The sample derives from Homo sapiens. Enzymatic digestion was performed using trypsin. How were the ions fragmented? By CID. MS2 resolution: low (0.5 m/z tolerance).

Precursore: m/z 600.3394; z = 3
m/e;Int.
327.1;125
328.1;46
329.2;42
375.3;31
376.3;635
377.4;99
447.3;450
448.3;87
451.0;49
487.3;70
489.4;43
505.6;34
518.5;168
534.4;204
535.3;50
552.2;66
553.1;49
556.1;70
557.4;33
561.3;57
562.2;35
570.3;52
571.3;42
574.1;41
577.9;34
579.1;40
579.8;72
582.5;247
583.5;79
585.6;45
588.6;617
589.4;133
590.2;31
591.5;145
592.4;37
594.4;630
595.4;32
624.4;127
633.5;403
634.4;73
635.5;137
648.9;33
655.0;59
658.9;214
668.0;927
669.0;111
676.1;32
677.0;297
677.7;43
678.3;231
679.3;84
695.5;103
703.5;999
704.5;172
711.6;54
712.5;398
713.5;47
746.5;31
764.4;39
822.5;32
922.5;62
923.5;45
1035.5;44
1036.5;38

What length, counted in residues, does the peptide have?
The peptide is 12 residues long.

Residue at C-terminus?
K, that is, lysine.

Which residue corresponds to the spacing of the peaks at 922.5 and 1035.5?
The gap equals 113.0 and corresponds to leucine or isoleucine (L/I), which has a residue mass of 113.1.

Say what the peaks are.
376.3 (y1 +K[+229.1629]), 447.3 (y2 +A), 534.4 (y3 +S), 635.5 (y4 +T), 678.3 (b4), 922.5 (b6 +PF), 1035.5 (b7 +L), 518.5 (b7(2+)), 633.5 (b9(2+) +ET), 677.0 (b10(2+) +S), 712.5 (b11(2+) +A), 746.5 (y5-H2O), 624.4 (b9-H2O(2+)), 668.0 (b10-H2O(2+)), 703.5 (b11-H2O(2+)), 594.4 (prec-H2O(3+)), 377.4 (y1 13C), 448.3 (y2 13C), 535.3 (y3 13C), 679.3 (b4 13C), 923.5 (b6 13C)

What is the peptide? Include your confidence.
  [+229.1629]-EYGVPFLETSAK[+229.1629] (confidence 0.99)

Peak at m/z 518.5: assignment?
m/z 518.5, ion b7(2+), the first 7 residues (EYGVPFL), charge 2+.

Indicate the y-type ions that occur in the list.
y1, y2, y3 and y4.

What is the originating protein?
Ras-related protein Rab-37 (RAB37, Q96AX2), residues 164 to 175.